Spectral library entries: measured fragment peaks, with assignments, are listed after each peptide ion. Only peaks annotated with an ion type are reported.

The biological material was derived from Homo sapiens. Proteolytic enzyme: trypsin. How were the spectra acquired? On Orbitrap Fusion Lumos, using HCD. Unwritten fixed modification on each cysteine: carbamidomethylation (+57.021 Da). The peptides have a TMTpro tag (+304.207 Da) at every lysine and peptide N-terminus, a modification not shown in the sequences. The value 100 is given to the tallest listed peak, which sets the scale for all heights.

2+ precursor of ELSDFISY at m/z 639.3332
-----
* 1009.553/5 = b6
* 981.558/2 = a6
* 896.468/55 = b5
* 868.473/12 = a5
* 749.400/100 = b4
* 634.373/6 = b3
* 616.363/2 = b3-H2O
* 547.340/5 = b2
* 434.257/11 = b1
* 305.214/3 = intact tag
* 269.113/24 = y2
* 201.123/5 = LS internal
* 182.081/18 = y1
* 136.076/6 = imm. Y
* 120.081/32 = imm. F
-----
Certainty: 99%